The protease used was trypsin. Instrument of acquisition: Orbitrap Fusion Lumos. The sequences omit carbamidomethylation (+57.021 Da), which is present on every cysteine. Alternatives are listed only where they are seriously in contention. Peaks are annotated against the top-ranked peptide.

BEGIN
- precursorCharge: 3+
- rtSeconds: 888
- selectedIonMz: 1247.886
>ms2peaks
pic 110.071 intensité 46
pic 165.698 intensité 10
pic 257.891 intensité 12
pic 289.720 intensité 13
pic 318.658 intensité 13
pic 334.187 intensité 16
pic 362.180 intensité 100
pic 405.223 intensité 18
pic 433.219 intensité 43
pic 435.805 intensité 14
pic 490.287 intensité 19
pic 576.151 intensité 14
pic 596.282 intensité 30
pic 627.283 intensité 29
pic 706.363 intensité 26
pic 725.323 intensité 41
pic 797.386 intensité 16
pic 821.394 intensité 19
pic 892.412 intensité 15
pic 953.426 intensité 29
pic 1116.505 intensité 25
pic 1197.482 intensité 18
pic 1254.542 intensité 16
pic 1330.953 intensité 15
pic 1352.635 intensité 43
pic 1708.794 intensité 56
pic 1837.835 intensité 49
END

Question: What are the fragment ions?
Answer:
362.180,b3
1708.794,b14
1837.835,b15
110.071,imm H
433.219,b4
1352.635,b11
725.323,b6
596.282,b5
627.283,b10++
953.426,b8
706.363,y6
1116.505,b9
821.394,y7
490.287,y4
1197.482,y10
405.223,a4
334.187,a3
797.386,b13++

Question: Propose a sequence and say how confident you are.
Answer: {"(pyro)-QLHAYEVEYHVLQDELQESSYSCEDSETLEK": "high"}

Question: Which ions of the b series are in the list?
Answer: b3, b4, b5, b6, b8, b9, b10, b11, b13, b14 and b15.

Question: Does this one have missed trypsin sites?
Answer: None were missed.

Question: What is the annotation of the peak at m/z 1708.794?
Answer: m/z 1708.794, ion b14, the first 14 residues (QLHAYEVEYHVLQD), charge 1+.